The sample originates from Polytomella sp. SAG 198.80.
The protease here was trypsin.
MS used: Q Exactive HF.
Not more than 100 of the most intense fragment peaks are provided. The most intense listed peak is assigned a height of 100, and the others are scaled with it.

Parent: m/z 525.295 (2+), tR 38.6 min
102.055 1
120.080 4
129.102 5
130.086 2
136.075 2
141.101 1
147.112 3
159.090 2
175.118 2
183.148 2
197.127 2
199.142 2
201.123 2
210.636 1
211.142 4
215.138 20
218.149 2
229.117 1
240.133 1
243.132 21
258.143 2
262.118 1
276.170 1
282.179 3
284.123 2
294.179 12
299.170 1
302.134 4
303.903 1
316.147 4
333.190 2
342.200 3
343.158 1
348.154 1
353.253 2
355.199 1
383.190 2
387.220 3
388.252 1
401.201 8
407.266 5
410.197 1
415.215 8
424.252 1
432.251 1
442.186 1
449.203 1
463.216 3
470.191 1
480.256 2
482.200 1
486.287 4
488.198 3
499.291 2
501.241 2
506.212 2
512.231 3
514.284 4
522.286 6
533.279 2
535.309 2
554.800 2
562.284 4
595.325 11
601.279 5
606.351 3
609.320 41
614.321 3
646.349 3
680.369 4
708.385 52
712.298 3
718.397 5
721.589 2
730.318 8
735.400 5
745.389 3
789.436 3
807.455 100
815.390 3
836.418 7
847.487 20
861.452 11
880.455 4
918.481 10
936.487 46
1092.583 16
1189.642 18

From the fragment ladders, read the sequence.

Neutral precursor mass: 1048.575 Da, from m/z 525.295 at charge 2+.

y series read C-terminus first; origin at water plus a proton (19.018):
y1 147.112: +128.094 = K
y2 294.179: +147.067 = F
y3 407.266: +113.087 = L/I
y4 522.286: +115.020 = D
y5 609.320: +87.034 = S
y6 708.385: +99.065 = V
y7 807.455: +99.070 = V
Between the last y ion and the whole peptide (MH+): 242.13 = perhaps E + L/I, or K + N (order unknown)

b series | from N-terminus | start H+ (1.007):
b2 243.132: +242.125 = perhaps E + L/I, or K + N (order unknown)
b3 342.200: +99.068 = V

Sequence with mass gaps: <gap 242.125>VVSDLFK. Any L could be I.

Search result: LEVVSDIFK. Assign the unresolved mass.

242.125 Da is LE, whose residues add up to 242.127.
Peptide mass: 1048.580 Da (calculated).

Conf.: high, 99%
Peak annotations: 147.112 y1 +K; 294.179 y2 +F; 407.266 y3 +I; 522.286 y4 +D; 609.320 y5 +S; 708.385 y6 +V; 807.455 y7 +V; 243.132 b2 +LE; 342.200 b3 +V; 129.102 y1-H2O; 130.086 y1-NH3; 276.170 y2-H2O; 918.481 y8-H2O; 215.138 a2; 199.142 int. VV; 201.123 int. EV-CO; 229.117 int. EV; 284.123 int. VSD-H2O; 302.134 int. VSD; 316.147 int. SDI; 401.201 int. VVSD; 415.215 int. EVVS; 463.216 int. SDIF; 102.055 imm(E); 120.080 imm(F)